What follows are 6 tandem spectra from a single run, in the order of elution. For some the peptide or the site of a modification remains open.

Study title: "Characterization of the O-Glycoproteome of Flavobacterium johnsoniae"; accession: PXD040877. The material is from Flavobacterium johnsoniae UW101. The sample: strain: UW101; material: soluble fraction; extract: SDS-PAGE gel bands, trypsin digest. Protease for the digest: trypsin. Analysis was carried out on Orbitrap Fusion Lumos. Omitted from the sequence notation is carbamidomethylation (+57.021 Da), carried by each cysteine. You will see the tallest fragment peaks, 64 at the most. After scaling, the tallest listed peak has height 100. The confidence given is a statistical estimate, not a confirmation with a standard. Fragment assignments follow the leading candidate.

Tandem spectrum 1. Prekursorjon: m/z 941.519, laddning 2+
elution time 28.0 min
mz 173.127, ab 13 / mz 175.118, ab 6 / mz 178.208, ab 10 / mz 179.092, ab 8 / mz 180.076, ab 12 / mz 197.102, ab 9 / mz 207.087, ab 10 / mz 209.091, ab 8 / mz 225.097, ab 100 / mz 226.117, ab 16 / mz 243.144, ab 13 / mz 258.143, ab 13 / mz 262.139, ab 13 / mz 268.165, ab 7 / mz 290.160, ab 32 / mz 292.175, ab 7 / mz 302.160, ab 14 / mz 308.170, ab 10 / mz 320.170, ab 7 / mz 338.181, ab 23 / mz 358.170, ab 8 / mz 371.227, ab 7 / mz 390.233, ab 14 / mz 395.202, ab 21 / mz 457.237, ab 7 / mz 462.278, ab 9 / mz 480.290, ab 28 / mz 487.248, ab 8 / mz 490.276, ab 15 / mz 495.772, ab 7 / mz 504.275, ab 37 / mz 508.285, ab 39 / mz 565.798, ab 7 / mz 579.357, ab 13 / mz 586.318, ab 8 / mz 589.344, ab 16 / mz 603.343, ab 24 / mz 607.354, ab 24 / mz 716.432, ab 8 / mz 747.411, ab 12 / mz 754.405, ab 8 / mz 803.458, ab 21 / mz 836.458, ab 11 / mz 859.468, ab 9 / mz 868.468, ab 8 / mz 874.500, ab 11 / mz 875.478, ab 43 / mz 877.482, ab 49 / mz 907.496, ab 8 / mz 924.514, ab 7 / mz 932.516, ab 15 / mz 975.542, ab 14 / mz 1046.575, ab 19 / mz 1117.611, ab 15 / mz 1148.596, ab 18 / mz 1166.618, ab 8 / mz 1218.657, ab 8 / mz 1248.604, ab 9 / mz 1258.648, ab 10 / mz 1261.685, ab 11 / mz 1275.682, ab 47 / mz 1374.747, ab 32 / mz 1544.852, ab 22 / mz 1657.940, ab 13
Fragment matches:
* 262.139 = y2 +DK
* 390.233 = y3 +K
* 504.275 = y4 +N
* 603.343 = y5 +V
* 716.432 = y6 +L
* 803.458 = y7 +S
* 874.500 = y8 +A
* 975.542 = y9 +T
* 1046.575 = y10 +A
* 1117.611 = y11 +A
* 1218.657 = y12 +T
* 1275.682 = y13 +G
* 1374.747 = y14 +V
* 1544.852 = y16 +GL
* 1657.940 = y17 +I
* 225.097 = b2 +HS
* 338.181 = b3 +I
* 395.202 = b4 +G
* 508.285 = b5 +L
* 607.354 = b6 +V
* 836.458 = b9 +GTA
* 907.496 = b10 +A
* 1166.618 = b13 +TAS
* 868.468 = b18²⁺
* 487.248 = y4-NH3
* 586.318 = y5-NH3
* 1258.648 = y13-NH3
* 207.087 = b2-H2O
* 320.170 = b3-H2O
* 490.276 = b5-H2O
* 589.344 = b6-H2O
* 747.411 = b8-H2O
* 495.772 = b11-H2O²⁺
* 1148.596 = b13-H2O
* 1261.685 = b14-H2O
* 859.468 = b18-H2O²⁺
* 197.102 = a2
* 480.290 = a5
* 579.357 = a6
* 932.516 = parent-H2O²⁺
* 243.144 = internal NK
* 258.143 = internal SIG
* 358.170 = internal NKD
* 371.227 = internal SIGL
* 457.237 = internal VNKD
Top hit: HSIGLVGTAATASLVNKDK (confidence 99%)
Mods: none | Calculated monoisotopic mass: 1881.0320 Da | Matched intensity: 74% | Species: Flavobacterium johnsoniae | Order taken from the database: H1-S2

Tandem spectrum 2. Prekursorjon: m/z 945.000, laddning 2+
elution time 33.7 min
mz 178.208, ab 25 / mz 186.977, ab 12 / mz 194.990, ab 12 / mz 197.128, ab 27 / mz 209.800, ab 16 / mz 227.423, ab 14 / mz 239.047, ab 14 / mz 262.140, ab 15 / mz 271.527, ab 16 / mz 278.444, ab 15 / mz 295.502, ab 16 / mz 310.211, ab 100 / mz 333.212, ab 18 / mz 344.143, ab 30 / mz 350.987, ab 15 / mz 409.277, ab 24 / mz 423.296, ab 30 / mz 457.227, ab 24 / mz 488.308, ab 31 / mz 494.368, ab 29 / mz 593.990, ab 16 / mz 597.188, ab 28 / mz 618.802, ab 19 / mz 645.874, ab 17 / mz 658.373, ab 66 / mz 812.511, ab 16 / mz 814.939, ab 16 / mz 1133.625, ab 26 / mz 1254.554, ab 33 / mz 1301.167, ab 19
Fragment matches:
* 333.212 = y3 +SVK
* 658.373 = y6 +PEV
* 1254.554 = y11
* 310.211 = b3 +IPV
* 423.296 = b4 +L
* 409.277 = internal PVLV
Top hit: IPVLVIHDNDDPEVSVK (confidence 90%)
Mods: none | Calculated monoisotopic mass: 1887.9942 Da | Matched intensity: 37% | Species: Flavobacterium johnsoniae | Order taken from the database: I1-V3, V5-I6, H7-D11, P12-V14, S15-K17

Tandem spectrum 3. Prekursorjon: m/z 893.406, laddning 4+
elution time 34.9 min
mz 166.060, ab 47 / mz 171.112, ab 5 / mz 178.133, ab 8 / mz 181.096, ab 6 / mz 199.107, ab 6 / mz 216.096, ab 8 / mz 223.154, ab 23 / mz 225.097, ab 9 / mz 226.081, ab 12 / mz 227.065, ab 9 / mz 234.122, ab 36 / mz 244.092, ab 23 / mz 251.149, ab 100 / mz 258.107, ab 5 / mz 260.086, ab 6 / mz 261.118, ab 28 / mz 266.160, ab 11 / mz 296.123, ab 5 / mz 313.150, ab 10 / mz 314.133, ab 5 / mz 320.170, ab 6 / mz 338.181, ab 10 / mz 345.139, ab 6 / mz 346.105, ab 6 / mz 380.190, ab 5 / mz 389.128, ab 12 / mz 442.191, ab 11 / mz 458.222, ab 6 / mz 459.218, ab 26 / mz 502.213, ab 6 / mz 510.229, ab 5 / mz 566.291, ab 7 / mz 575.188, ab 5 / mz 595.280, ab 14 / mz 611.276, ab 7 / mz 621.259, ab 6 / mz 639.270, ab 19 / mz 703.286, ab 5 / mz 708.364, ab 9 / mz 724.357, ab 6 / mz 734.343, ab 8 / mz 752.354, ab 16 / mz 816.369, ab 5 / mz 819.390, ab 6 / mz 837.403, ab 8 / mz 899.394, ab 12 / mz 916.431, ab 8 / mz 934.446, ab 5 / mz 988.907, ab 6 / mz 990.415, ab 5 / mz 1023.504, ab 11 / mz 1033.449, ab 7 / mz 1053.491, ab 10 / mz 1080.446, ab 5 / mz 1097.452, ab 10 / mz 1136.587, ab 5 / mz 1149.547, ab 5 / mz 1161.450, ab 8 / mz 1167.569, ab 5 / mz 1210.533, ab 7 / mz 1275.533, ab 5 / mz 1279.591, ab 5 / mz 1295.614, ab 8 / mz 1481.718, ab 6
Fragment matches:
* 261.118 = y2 +NQ
* 459.218 = y4 +PT
* 916.431 = y8
* 1053.491 = y9 +H
* 1295.614 = y11 +EI
* 1481.718 = y13 +SV
* 251.149 = b2 +IH
* 338.181 = b3 +S
* 510.229 = b5 +GD
* 639.270 = b6 +E
* 752.354 = b7 +I
* 899.394 = b8 +M(+15.99)
* 1161.450 = b10 +M(+15.99)D
* 988.907 = b17²⁺
* 244.092 = y2-NH3
* 345.139 = y3-NH3
* 442.191 = y4-NH3
* 1149.547 = y10-NH3
* 320.170 = b3-H2O
* 621.259 = b6-H2O
* 734.343 = b7-H2O
* 1097.452 = b10-CH4SO
* 1210.533 = b11-CH4SO
* 1080.446 = b19-NH3²⁺
* 223.154 = a2
* 611.276 = a6
* 724.357 = a7
* 171.112 = internal PT-CO
* 181.096 = internal PT-H2O
* 199.107 = internal PT
* 216.096 = internal SQ
* 225.097 = internal HS
* 258.107 = internal QE
* 260.086 = internal SGD
* 266.160 = internal HK
* 313.150 = internal PTN
* 380.190 = internal EIH
* 389.128 = internal SGDE
* 458.222 = internal SQEL
Top hit: IHSGDEIM(+15.99)M(+15.99)DLKDDSQELSVEIHKAEEPTNQ (confidence 90%)
Mods: oxidation on M8 and oxidation on M9 | Calculated monoisotopic mass: 3569.6138 Da | Matched intensity: 67% | Species: Flavobacterium johnsoniae | Order taken from the database: I1-H2, G4-D5, M9-D10, L11-E17, S19-V20, E21-I22, K24-E27, P28-T29, N30-Q31

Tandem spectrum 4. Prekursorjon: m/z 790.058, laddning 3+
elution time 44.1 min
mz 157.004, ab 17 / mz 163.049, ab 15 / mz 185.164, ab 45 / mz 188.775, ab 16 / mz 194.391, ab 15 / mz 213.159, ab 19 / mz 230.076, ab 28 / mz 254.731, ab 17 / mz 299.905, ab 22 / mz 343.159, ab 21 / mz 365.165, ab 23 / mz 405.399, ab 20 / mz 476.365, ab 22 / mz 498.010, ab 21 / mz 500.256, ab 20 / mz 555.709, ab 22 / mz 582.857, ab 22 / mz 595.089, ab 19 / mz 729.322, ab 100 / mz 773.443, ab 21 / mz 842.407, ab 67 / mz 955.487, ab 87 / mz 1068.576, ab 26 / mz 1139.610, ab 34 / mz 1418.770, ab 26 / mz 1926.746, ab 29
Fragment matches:
* 729.322 = y5
* 365.165 = y5²⁺
* 842.407 = y6 +I
* 955.487 = y7 +L
* 1068.576 = y8 +L
Top hit: ENSLVDDWIDLLLIYEDFR (confidence 60%)

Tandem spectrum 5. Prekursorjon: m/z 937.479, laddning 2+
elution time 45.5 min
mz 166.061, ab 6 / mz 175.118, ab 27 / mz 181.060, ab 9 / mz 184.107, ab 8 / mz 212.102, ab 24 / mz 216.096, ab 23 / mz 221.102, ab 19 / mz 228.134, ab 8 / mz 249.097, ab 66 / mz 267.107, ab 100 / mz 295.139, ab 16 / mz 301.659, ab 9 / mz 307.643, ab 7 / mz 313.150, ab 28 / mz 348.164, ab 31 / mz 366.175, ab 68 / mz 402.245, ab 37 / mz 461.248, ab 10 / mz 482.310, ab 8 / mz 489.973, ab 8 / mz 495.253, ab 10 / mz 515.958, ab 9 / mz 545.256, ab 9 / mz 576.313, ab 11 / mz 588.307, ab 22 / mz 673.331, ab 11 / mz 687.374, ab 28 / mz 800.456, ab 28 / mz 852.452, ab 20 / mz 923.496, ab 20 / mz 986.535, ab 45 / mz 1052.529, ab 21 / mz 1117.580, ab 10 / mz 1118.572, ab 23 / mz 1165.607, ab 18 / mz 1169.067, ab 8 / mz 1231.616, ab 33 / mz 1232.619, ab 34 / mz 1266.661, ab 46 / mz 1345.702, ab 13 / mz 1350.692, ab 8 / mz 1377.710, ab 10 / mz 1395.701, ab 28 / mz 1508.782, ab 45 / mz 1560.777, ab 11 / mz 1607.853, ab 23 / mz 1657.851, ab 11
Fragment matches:
* 175.118 = y1 +R
* 852.452 = y7
* 923.496 = y8 +A
* 1052.529 = y9 +E
* 1165.607 = y10 +L
* 1266.661 = y11 +T
* 1395.701 = y12 +E
* 1508.782 = y13 +L
* 1607.853 = y14 +V
* 267.107 = b2 +EH
* 366.175 = b3 +V
* 249.097 = b2-H2O
* 348.164 = b3-H2O
* 461.248 = b4-H2O
* 228.134 = internal NL
Top hit: EHVLETLEAYISNLSR (confidence 99%)
Mods: none | Calculated monoisotopic mass: 1872.9581 Da | Matched intensity: 49% | Species: Flavobacterium johnsoniae | Order taken from the database: E1-H2, Y10-S15

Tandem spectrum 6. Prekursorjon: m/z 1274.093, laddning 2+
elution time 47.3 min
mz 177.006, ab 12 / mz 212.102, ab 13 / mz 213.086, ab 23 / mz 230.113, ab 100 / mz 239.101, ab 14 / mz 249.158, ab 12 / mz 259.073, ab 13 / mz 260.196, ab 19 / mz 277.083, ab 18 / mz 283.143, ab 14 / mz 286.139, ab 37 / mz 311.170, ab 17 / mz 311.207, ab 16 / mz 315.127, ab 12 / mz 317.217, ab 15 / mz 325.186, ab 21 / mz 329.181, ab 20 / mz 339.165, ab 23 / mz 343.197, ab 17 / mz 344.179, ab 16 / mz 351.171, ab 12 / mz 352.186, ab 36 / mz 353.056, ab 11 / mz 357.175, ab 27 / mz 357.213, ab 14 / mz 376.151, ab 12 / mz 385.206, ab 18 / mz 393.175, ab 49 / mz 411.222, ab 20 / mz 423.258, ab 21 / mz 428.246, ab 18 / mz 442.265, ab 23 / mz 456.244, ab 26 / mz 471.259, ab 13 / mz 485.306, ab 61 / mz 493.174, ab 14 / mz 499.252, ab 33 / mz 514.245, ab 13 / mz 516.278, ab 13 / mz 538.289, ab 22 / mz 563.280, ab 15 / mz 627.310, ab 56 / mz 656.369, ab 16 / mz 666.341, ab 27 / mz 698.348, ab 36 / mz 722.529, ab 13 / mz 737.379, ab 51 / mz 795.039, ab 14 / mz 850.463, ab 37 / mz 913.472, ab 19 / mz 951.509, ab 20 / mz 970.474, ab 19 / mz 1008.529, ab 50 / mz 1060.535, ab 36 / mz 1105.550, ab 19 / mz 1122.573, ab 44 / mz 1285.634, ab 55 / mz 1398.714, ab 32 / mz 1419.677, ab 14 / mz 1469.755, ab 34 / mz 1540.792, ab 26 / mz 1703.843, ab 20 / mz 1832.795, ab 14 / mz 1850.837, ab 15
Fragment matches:
* 260.196 = y2 +IK
* 317.217 = y3 +G
* 485.306 = y5 +PA
* 656.369 = y7 +GN
* 913.472 = y9 +EQ
* 1060.535 = y10 +F
* 1419.677 = y13 +DMI
* 230.113 = b2 +TQ
* 393.175 = b3 +Y
* 212.102 = b2-H2O
* 213.086 = b2-NH3
* 376.151 = b3-NH3
* 315.127 = internal EQG
Top hit: TQYFLSDCIDMIFEQGNPAGIK (confidence 90%)
Mods: only the fixed ones | Calculated monoisotopic mass: 2546.1821 Da | Matched intensity: 25% | Species: Flavobacterium johnsoniae | Order taken from the database: T1-Q2, F4-I9, D10-I12, E14-Q15, G16-N17, P18-A19, I21-K22